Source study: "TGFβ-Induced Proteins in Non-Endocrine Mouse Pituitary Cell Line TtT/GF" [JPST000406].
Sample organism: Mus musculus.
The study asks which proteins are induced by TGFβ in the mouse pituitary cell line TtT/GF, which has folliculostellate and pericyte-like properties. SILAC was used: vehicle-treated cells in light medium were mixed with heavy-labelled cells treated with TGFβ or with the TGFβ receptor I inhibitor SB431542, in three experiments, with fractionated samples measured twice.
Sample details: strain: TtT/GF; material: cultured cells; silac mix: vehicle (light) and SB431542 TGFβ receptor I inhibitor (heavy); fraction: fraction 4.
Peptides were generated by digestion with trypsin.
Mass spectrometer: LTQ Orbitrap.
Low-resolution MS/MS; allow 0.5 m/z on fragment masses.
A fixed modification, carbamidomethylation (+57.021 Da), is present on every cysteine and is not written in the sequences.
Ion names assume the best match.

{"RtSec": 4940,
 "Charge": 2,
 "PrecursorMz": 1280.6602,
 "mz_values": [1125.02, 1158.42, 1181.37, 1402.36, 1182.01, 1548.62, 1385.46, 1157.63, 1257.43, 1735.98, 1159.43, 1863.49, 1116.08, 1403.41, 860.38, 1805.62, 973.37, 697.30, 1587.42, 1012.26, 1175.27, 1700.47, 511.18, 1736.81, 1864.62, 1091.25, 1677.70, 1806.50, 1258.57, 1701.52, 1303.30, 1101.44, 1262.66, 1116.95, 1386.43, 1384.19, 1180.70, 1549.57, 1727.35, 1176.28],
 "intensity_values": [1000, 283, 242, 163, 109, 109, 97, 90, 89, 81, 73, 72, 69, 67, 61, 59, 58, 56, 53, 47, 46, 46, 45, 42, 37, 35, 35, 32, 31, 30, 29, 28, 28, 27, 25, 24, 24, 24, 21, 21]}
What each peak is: 511.18 (y5), 697.30 (y7), 860.38 (y8), 973.37 (y9), 1101.44 (y10), 1158.42 (y11), 1257.43 (y12), 1385.46 (y13), 1548.62 (y14), 1677.70 (y15), 1805.62 (y16), 1125.02 (y20^2), 1181.37 (y21^2), 1012.26 (b9), 1175.27 (b10), 1303.30 (b11), 1402.36 (b12), 1587.42 (b14), 1700.47 (b15), 1159.43 (y11 M+1), 1176.28 (b10 M+1), 1258.57 (y12 M+1), 1386.43 (y13 M+1), 1403.41 (b12 M+1), 1549.57 (y14 M+1), 1701.52 (b15 M+1), 1806.50 (y16 M+1)
Potential peptides: {"VVLPCSVQEYQVGQLYSVAEASK[Label:13C(6)]": 0.99}
PTMs: a heavy SILAC label on K23; Chemical formula: C107[13C]6H180N28O37S; Mass error: +2.8 ppm; Share of listed intensity explained: 81%; Bond coverage: 13 of 22; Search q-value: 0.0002; From protein: Phosphatidylinositol transfer protein beta isoform (Pitpnb, P53811); Protein positions: 9-31; Precursor neutral mass: 2559.306 Da; Order not shown by the fragments: P4-V7, S17-V18, A19-K23